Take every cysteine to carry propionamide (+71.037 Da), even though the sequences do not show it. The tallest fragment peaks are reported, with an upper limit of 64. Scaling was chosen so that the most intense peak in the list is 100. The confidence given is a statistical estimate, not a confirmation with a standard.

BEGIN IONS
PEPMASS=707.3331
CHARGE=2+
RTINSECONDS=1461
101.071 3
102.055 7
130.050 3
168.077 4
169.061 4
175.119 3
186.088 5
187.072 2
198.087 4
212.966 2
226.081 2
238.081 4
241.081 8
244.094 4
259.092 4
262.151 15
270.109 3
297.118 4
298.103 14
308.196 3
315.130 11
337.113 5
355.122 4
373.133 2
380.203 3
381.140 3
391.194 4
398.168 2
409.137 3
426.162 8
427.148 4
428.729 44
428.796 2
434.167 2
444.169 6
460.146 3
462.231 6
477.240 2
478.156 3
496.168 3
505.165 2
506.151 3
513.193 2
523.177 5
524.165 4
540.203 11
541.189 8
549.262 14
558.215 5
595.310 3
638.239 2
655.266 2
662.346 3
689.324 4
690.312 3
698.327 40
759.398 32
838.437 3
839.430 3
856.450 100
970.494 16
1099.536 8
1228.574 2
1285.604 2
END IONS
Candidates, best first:
1. QGEENPPLSAESR	99%
Molecular formula: C57H92N18O24
Calculated monoisotopic mass: 1412.6532 Da
Precursor error: -1.1 ppm
Intensity explained: 87%
Backbone bonds with an ion: 12 of 12
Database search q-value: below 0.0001
Neutral mass: 1412.652 Da
Residues the ladder does not order: none
Peak labels:
101.071 a1
102.055 imm(E)
168.077 b2-H2O
169.061 b2-NH3
175.119 y1
186.088 b2
187.072 int. GE
226.081 int. EN-H2O
241.081 int. EE-H2O
244.094 int. EN
259.092 int. EE
262.151 y2
297.118 b3-H2O
298.103 b3-NH3
308.196 int. PPL
315.130 b3
355.122 int. EEN-H2O
373.133 int. EEN
380.203 y7++
391.194 y3
426.162 b4-H2O
427.148 b4-NH3
428.729 y8++
444.169 b4
462.231 y4
477.240 y9-NH3++
540.203 b5-H2O
541.189 b5-NH3
549.262 y5
558.215 b5
595.310 int. PPLSAE
638.239 b6-NH3
655.266 b6
662.346 y6
698.327 precursor-H2O++
759.398 y7
838.437 y8-H2O
839.430 y8-NH3
856.450 y8
970.494 y9
1099.536 y10
1228.574 y11
1285.604 y12

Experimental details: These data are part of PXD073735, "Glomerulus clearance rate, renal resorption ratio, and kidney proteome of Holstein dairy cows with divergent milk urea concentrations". The sample was obtained from Bos taurus. Sample details: strain: German Holstein; material: kidney cortex and medulla; medium: total mixed ration, 15% crude protein. The digestion used trypsin. Instrument | Q Exactive HF.